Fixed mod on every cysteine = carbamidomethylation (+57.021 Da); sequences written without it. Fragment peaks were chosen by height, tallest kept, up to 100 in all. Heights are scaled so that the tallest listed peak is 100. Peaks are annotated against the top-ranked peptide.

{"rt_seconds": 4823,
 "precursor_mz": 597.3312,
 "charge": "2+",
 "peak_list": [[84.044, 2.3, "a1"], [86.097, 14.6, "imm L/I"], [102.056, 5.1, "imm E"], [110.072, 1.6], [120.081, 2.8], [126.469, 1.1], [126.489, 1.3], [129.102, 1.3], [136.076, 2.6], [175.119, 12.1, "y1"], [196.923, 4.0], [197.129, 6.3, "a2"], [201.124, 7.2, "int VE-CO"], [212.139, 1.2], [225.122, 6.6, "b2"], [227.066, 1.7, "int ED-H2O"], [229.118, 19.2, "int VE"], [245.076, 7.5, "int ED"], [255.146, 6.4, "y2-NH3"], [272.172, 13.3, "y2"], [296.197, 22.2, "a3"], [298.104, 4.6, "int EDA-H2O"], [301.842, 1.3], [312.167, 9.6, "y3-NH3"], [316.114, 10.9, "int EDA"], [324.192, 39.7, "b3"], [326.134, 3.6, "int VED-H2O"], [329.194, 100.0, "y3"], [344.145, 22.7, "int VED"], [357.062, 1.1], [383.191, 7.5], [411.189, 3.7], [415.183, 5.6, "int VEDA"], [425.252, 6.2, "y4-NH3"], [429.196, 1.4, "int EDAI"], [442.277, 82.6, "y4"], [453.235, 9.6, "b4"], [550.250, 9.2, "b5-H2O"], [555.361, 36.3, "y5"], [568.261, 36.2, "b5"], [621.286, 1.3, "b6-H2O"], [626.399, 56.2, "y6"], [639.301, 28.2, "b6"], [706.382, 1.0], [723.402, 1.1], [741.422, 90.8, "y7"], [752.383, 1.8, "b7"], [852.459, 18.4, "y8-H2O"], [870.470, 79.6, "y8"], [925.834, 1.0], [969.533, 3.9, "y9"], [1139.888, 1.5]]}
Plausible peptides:
1) (pyro)-QLVEDAILGPR (firm, 99%)
Bonds covered: 9 of 10
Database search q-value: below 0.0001
Source protein: Ankyrin repeat protein (SMACR_07338, A0A8S8ZEH9)
Residues: 195-205
Protein's organism: Sordaria macrospora
Neutral mass: 1192.648 Da
Residues the ladder does not order: Q1-L2

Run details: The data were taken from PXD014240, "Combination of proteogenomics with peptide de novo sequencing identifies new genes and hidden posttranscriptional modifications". The sample was sourced from Sordaria macrospora. The digestion used trypsin.